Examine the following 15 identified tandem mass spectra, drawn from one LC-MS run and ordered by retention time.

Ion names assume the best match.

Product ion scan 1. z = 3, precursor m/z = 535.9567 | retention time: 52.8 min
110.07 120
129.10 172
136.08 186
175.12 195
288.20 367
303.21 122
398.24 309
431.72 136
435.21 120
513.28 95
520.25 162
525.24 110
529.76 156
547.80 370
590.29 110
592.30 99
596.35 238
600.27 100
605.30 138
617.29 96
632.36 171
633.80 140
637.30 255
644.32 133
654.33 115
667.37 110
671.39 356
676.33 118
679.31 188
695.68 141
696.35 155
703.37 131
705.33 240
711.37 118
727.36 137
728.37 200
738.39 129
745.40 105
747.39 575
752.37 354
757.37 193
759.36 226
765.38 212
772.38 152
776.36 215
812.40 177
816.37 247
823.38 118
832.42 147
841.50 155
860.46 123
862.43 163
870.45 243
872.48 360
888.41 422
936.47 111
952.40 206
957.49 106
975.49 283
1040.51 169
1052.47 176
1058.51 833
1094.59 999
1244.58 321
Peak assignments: y(11) = 1094.59 | y(11) 2+ = 547.80 | y(4) = 398.24 | y(6) = 596.35 | y(1)-H2O = 129.10 | b(7) = 696.35 | y(7) = 667.37
Proposed peptides:
1. VDSPLPSDKAPTPPGK - fairly confident
Mods: none; Precursor mass error: +4.5 ppm; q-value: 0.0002; Protein: Transmembrane protein 115 (TMEM115, Q12893); Protein's organism: Homo sapiens

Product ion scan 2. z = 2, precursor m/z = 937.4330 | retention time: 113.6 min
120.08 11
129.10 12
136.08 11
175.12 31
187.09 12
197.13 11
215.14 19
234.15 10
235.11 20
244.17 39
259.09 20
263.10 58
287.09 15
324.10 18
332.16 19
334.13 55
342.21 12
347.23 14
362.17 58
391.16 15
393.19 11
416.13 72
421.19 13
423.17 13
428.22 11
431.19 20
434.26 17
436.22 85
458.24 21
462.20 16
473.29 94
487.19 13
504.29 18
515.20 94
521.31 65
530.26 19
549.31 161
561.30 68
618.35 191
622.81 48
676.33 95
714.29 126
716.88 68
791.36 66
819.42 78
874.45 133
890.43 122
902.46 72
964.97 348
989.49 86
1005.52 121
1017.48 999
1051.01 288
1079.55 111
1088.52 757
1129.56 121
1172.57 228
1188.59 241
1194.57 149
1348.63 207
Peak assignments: y(6) = 618.35 | y(11) = 1194.57 | y(10) = 1079.55 | y(8) = 819.42 | y(9)-CH4SO = 902.46 | b(3) = 334.13 | y(4) = 434.26 | y(3) = 347.23 | y(1)-H2O = 129.10 | imm(F) = 120.08 | y(2) = 234.15
Proposed peptides:
1. MMAAFQDIM(ox)SNPSSISK - fairly confident
Mods: oxidation on M9; Precursor mass error: +5.0 ppm; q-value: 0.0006

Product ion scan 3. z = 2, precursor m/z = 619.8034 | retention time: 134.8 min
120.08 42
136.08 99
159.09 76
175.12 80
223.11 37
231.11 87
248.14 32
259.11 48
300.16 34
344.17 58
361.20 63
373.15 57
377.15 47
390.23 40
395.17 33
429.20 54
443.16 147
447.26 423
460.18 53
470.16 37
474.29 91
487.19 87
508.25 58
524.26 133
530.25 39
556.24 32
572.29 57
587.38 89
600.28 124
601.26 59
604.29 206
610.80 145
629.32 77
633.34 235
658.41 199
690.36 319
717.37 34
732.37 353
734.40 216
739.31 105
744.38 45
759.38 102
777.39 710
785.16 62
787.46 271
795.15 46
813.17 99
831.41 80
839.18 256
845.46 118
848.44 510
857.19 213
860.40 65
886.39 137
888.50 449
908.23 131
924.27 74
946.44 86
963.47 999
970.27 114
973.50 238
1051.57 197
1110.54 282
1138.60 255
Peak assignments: y(7) = 963.47 | y(6) = 848.44 | y(8) = 1110.54 | y(5) = 734.40 | y(4)-NH3 = 604.29 | p-H2O 2+ = 610.80 | y(3) = 524.26 | b(5)-H2O = 600.28 | imm(Y) = 136.08 | b(4)-H2O = 487.19 | y(7)-NH3 = 946.44 | y(6)-NH3 = 831.41 | y(1) = 175.12 | imm(W) = 159.09 | b(7)-H2O = 860.40 | y(2) = 361.20 | b(5)-NH3 = 601.26 | y(2)-NH3 = 344.17 | b(3)-H2O = 373.15 | b(2)-NH3 = 259.11 | imm(F) = 120.08 | y(5)-NH3 = 717.37 | a(2) = 248.14
Proposed peptides:
1. QFDNLPYWR - confident
Mods: none; Precursor mass error: +3.4 ppm; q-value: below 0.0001; Protein: dTMP kinase (BN1205_050860, B9Q3B9); Protein's organism: Toxoplasma gondii
Probable second peptide in the scan: VSYTEAIDVLK/2 at m/z 619.34, with y(4) = 474.29 | y(5) = 587.38 | y(6) = 658.41 | y(7) = 787.46 | y(8) = 888.50 | y(9) = 1051.57 | y(10) = 1138.60

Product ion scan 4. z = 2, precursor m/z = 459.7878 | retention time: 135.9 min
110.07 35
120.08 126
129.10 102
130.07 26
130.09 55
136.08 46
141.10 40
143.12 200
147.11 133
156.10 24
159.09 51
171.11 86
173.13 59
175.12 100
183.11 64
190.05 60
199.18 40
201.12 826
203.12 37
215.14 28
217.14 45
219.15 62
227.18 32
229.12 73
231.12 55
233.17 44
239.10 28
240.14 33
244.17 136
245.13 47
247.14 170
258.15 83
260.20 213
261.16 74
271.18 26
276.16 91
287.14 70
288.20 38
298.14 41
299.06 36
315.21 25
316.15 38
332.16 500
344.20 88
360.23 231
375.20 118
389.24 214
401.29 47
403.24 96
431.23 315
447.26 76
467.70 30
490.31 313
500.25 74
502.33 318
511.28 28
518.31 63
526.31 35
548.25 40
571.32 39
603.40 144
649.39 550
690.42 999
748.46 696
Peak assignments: y(6) = 748.46 | y(5) = 649.39 | y(4) = 502.33 | int(VFL) = 360.23 | y(3) = 389.24 | a(2) = 143.12 | y(1) = 147.11 | imm(F) = 120.08 | y(1)-H2O = 129.10 | y(2) = 276.16 | b(2) = 171.11 | y(2)-H2O = 258.15 | y(1)-NH3 = 130.09
Proposed peptides:
1. AVVFLLEK - confident
Mods: none; Precursor mass error: +2.7 ppm; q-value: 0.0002; Protein: Epimerase family protein (BN1205_005720, A0A125YV40); Protein's organism: Toxoplasma gondii

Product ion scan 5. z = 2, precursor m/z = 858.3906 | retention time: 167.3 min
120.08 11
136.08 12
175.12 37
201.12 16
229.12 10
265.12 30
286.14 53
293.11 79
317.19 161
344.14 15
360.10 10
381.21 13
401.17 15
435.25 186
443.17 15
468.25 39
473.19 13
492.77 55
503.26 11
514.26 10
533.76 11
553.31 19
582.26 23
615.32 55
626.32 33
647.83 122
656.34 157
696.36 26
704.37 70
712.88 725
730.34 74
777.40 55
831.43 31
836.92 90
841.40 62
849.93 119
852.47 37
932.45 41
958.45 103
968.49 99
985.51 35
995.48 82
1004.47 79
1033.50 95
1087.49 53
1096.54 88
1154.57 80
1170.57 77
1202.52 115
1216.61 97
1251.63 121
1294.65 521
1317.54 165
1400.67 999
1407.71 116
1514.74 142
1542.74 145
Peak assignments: y(11) = 1317.54 | y(10) = 1202.52 | y(8) = 958.45 | y(6) = 730.34 | y(5) = 615.32 | b(3) = 286.14 | y(9) = 1087.49 | y(4) = 468.25 | y(3) = 381.21 | imm(F) = 120.08 | b(5) = 514.26
Proposed peptides:
1. IGDLDDEVEDFSFSK - fairly confident
Mods: none; Precursor mass error: +5.4 ppm; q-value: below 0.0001

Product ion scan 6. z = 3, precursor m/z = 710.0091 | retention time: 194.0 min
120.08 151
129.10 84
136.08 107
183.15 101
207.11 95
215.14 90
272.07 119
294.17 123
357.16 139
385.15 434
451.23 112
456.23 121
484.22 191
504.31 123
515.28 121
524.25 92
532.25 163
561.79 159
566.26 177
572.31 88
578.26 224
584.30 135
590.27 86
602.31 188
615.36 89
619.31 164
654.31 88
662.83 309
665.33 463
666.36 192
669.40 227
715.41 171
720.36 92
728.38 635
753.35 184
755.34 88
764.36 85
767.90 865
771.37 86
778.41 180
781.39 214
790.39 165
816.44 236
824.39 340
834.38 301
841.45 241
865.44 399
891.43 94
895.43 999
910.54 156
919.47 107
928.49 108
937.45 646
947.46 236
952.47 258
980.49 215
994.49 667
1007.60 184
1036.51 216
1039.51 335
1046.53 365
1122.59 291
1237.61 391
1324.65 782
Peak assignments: y(5) = 665.33 | y(7) = 865.44 | y(9) = 1039.51 | y(8) = 952.47 | y(6) = 778.41 | y(4) = 566.26 | imm(F) = 120.08 | y(3) = 451.23 | b(7)-H2O = 771.37
Proposed peptides:
1. LDSSTVWTGAASSSLVDFER - fairly confident
Mods: none; Precursor mass error: -3.1 ppm; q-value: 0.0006; Protein: DEAH-box RNA/DNA helicase, putative (BN1205_009850, B9QI34); Protein's organism: Toxoplasma gondii

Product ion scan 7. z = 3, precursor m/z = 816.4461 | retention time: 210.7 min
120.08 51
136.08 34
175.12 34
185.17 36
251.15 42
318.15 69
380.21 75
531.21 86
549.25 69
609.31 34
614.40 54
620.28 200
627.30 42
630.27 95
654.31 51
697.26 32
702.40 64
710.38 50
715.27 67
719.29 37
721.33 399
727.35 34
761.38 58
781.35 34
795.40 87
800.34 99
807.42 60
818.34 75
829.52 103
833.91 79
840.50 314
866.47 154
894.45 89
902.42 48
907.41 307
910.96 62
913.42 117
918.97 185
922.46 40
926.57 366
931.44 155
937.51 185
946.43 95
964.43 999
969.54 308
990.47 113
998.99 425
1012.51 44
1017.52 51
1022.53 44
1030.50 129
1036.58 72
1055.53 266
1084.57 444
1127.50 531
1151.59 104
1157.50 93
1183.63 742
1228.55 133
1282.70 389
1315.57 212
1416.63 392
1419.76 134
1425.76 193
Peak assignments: y(8) = 926.57 | y(13) = 1425.76 | a(7) = 866.47 | y(7) = 829.52 | b(7) = 894.45 | b(6) = 795.40 | b(3)-H2O = 380.21 | b(13) 2+ = 761.38 | imm(F) = 120.08 | b(2) = 251.15 | b(5) = 609.31 | imm(Y) = 136.08
Proposed peptides:
1. HLFPNWVKPADSEPPPLLVYK - fairly confident
Mods: none; Precursor mass error: +4.7 ppm; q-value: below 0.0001; Protein: Pre-mRNA processing splicing factor PRP8 (BN1205_023800, B6KJP5); Protein's organism: Toxoplasma gondii
Probable second peptide in the scan: LVTSPC(cam)C(cam)IVTSTYGWTANMER/3 at m/z 816.04, with y(1) = 175.12 | y(4) = 549.25 | y(5) = 620.28 | y(6) = 721.33 | y(7) = 907.41 | b(8) = 931.44 | y(8) = 964.43 | b(9) = 1030.50 | y(9) = 1127.50 | y(10) = 1228.55 | y(11) = 1315.57 | y(12) = 1416.63

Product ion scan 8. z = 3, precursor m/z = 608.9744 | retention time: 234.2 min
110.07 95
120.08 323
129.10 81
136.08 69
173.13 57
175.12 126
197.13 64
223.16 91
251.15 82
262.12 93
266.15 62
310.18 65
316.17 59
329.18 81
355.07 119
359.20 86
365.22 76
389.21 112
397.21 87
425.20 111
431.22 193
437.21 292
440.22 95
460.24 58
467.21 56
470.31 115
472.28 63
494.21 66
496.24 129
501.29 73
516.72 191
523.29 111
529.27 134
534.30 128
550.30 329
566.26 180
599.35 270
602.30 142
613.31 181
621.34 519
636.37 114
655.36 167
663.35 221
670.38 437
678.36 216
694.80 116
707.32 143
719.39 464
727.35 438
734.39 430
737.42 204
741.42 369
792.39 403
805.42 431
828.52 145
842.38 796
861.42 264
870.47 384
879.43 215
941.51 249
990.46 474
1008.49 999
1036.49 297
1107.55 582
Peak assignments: y(6) = 734.39 | y(8)-CH4SO = 870.47 | imm(F) = 120.08 | y(5)-CH4SO = 599.35 | y(9)-CH4SO = 941.51 | y(5) = 663.35 | b(5) = 602.30 | y(4) = 534.30 | y(1) = 175.12 | y(4)-CH4SO = 470.31 | b(3) = 329.18 | a(2) = 173.13
Proposed peptides:
1. LSQIC(cam)FAAEAAEM(ox)IVR - fairly confident
Mods: carbamidomethylation on C5 and oxidation on M13; Precursor mass error: +5.7 ppm; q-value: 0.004; Protein: CCT-beta (BN1205_103530, A0A125YLE5); Protein's organism: Toxoplasma gondii

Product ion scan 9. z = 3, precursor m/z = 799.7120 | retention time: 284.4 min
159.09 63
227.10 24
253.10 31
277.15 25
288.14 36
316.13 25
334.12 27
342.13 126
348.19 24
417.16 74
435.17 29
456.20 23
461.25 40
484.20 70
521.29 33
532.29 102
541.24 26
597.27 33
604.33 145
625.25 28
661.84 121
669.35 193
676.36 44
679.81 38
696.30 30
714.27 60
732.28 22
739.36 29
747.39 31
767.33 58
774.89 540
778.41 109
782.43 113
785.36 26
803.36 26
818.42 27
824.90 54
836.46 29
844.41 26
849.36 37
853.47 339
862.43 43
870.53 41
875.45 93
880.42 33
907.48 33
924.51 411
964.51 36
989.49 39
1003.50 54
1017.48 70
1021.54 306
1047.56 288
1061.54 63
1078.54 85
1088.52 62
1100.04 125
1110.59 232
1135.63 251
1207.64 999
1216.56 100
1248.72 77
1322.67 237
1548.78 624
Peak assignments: y(11) = 1207.64 | y(14) = 1548.78 | y(14) 2+ = 774.89 | y(9) = 924.51 | y(8) = 853.47 | y(12) = 1322.67 | y(10) = 1110.59 | y(6) = 669.35 | y(11) 2+ = 604.33 | int(PED) = 342.13 | y(12) 2+ = 661.84 | y(7) = 782.43 | y(5) = 532.29 | int(WM(ox)T-H2O) = 417.16 | b(3)-H2O = 484.20 | imm(W) = 159.09 | int(PWAALH) = 676.36 | y(4) = 461.25 | b(6) = 849.36 | a(2) = 288.14 | y(9)-NH3 = 907.48 | int(PEDPWA) = 696.30 | int(WM(ox)T) = 435.17 | int(WM(ox)) = 334.12 | b(6)-CH4SO = 785.36 | b(2) = 316.13 | int(PE) = 227.10 | b(5)-H2O = 732.28
Proposed peptides:
1. EWWM(ox)TVPEDPWAALHAGAWK - confident
Mods: oxidation on M4; Precursor mass error: +3.9 ppm; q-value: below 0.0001; Protein: Dense-granule antigen DG32 (BN1205_052910, B9PYT2); Protein's organism: Toxoplasma gondii

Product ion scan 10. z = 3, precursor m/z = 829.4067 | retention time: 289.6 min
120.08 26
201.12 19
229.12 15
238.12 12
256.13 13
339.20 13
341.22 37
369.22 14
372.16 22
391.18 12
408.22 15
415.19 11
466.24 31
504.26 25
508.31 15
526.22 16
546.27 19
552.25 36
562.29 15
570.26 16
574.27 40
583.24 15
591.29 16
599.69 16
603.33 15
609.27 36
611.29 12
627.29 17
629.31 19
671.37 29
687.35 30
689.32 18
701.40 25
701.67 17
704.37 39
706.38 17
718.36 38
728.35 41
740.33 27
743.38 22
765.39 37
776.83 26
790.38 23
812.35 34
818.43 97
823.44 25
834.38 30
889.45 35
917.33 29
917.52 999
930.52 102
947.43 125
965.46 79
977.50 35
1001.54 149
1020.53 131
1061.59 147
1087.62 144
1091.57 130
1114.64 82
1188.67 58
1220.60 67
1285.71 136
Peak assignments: y(8) = 1020.53 | y(9) = 1091.57 | b(8)-H2O = 947.43 | b(8) = 965.46 | y(10) = 1220.60 | b(5)-NH3 = 574.27 | b(6) = 704.37 | b(7)-NH3 = 834.38 | b(6)-NH3 = 687.35 | y(5) = 671.37 | imm(F) = 120.08 | b(12)-H2O 2+ = 689.32 | b(5) = 591.29 | y(4) = 508.31
Proposed peptides:
1. QPHDILM(ox)NPGFEATTFYTLFK - fairly confident
Mods: oxidation on M7; Precursor mass error: -0.2 ppm; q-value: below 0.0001

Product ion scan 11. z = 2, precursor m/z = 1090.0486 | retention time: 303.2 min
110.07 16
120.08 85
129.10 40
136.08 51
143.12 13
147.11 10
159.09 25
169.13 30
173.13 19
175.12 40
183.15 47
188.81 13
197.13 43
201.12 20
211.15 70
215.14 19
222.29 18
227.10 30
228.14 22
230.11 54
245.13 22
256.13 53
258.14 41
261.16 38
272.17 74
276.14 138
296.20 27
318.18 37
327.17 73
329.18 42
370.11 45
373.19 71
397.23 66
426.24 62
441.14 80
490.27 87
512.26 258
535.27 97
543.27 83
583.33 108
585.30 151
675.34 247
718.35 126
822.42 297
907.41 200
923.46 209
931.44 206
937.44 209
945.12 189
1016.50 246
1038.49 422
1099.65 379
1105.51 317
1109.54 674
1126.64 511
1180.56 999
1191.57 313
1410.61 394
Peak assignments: y(11) = 1180.56 | y(10) = 1109.54 | y(9) = 1038.49 | y(7) = 822.42 | y(6) = 675.34 | y(8) = 937.44 | b(3) = 276.14 | y(4) = 490.27 | imm(F) = 120.08 | y(2)-NH3 = 258.14 | y(1)-H2O = 129.10 | int(GFL) = 318.18 | imm(W) = 159.09 | y(1) = 147.11
Proposed peptides:
1. AGFLPLWDVAATDFGQTNQK - fairly confident
Mods: none; Precursor mass error: +3.7 ppm; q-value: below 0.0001; Protein: Collagen alpha-3(V) chain (COL5A3, P25940); Protein's organism: Homo sapiens

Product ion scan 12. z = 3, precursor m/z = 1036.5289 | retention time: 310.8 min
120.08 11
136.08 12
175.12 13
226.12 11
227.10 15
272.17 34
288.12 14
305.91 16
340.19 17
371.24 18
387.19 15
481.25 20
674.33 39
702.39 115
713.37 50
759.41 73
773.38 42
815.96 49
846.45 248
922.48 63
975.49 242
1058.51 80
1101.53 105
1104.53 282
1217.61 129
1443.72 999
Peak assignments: y(13) = 1443.72 | y(10) = 1104.53 | y(8) = 846.45 | y(9) = 975.49 | y(11) = 1217.61 | y(6) = 702.39 | y(7) = 759.41 | y(13)-H2O 2+ = 713.37 | b(8)-H2O = 773.38 | y(2) = 272.17 | y(3) = 371.24 | int(PEI) = 340.19 | b(4) = 387.19 | int(PE) = 227.10 | int(SEA) = 288.12 | y(1) = 175.12 | imm(F) = 120.08
Proposed peptides:
1. VSEALGFSSLSFPALSAPEIEESGPSFVPR - fairly confident
Mods: none; Precursor mass error: +4.8 ppm; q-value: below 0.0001; Protein: Pep3/Vps18/deep orange family protein (BN1205_083490, B9QE32); Protein's organism: Toxoplasma gondii

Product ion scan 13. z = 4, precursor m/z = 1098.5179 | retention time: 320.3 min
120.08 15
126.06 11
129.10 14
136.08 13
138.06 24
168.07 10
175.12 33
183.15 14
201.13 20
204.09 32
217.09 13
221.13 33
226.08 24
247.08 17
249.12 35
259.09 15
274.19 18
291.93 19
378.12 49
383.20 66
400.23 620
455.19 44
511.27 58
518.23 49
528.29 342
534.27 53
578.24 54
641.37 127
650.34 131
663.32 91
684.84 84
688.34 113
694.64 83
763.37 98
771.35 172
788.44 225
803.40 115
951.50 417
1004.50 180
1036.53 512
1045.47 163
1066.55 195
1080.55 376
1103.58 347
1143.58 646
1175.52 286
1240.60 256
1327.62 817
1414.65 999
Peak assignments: y(11) = 1414.65 | y(10) = 1327.62 | y(3) = 400.23 | y(8) = 1080.55 | y(4) = 528.29 | y(6) = 788.44 | y(5) = 641.37 | b(7)-H2O = 688.34 | y(3)-NH3 = 383.20 | b(5)-H2O = 518.23 | b(2) = 249.12 | y(1) = 175.12 | a(2) = 221.13 | imm(F) = 120.08 | imm(Y) = 136.08
Proposed peptides:
1. TFASEVATLTEADSQNVHEIYVAANTDVSSC(cam)EYFLQPQR - fairly confident
Mods: carbamidomethylation on C31; Precursor mass error: +2.0 ppm; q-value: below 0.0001; Protein: Uncharacterized protein (BN1205_060270, B9PVX5); Protein's organism: Toxoplasma gondii

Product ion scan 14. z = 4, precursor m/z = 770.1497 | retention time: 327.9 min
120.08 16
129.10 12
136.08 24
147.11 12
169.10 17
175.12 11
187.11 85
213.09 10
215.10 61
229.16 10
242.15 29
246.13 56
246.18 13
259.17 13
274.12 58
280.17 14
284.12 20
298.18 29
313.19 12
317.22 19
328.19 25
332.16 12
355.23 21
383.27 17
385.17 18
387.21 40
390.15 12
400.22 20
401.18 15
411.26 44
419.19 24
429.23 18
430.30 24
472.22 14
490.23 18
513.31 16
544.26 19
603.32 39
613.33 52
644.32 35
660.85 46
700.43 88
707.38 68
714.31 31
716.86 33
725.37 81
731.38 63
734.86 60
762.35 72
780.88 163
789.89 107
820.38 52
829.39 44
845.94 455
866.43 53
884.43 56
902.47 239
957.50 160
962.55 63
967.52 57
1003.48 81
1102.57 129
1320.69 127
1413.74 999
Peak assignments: y(15) 2+ = 845.94 | y(16) 2+ = 902.47 | y(14)-NH3 2+ = 780.88 | y(17)-H2O 2+ = 957.50 | y(12) = 1320.69 | y(7) = 700.43 | a(2) = 187.11 | y(13) 2+ = 725.37 | b(2) = 215.10 | y(12) 2+ = 660.85 | int(PAYSAL) = 603.32 | y(13)-NH3 2+ = 716.86 | b(3) = 328.19 | y(4) = 430.30 | int(PAYS) = 419.19 | imm(Y) = 136.08 | int(LQL) = 355.23 | int(SALQ) = 400.22 | int(DPA) = 284.12 | b(5) = 544.26 | y(3) = 317.22 | int(PAYSA) = 490.23 | b(4) = 429.23 | int(TDPA) = 385.17 | imm(F) = 120.08 | y(2) = 246.18 | y(1) = 147.11 | int(ALQ) = 313.19 | int(PAY) = 332.16 | y(1)-H2O = 129.10 | y(2)-NH3 = 229.16
Proposed peptides:
1. DVLTDPAYSALQLLQEDDFDKAAQLAVK - fairly confident
Mods: none; Precursor mass error: +3.0 ppm; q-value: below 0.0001; Protein: Succinate--CoA ligase [ADP-forming] subunit beta, mitochondrial (BN1205_093800, A0A0F7V455); Protein's organism: Toxoplasma gondii

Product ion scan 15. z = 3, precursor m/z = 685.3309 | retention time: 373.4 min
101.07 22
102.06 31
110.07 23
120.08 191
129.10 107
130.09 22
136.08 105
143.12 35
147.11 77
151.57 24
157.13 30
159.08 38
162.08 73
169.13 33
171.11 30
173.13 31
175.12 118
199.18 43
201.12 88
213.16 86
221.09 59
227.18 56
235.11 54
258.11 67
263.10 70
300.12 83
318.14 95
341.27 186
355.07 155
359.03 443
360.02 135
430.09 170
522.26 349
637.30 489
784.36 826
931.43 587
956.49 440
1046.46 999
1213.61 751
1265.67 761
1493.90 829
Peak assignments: y(8) = 1046.46 | y(6) = 784.36 | y(7) = 931.43 | y(5) = 637.30 | y(4) = 522.26 | imm(F) = 120.08 | y(1) = 175.12 | imm(Y) = 136.08 | int(VT) = 201.12 | int(DF) = 263.10 | int(IL) = 227.18 | int(IL-CO) = 199.18 | int(VT-CO) = 173.13 | imm(E) = 102.06
Proposed peptides:
1. TSVTETYILDFFDEFAR - fairly confident
Mods: none; Precursor mass error: +1.4 ppm; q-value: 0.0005

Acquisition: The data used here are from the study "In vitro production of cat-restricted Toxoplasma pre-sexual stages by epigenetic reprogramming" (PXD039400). The study's record names Homo sapiens and Toxoplasma gondii RH. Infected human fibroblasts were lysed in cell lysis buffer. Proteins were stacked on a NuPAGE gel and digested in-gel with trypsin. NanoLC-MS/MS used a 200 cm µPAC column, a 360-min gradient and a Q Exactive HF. Experimental condition: strain: RH AP2XII-1 mAID / AP2XI-2 mAID; material: infected human foreskin fibroblast cells; genotype: AP2XII-1 and AP2XI-2 conditional double knockdown (auxin-inducible degron); treatment: indole-3-acetic acid (AP2 depletion); time: 48 h; medium: DMEM with 10% fetal bovine serum. The digesting enzyme was trypsin. The instrument was Q Exactive HF.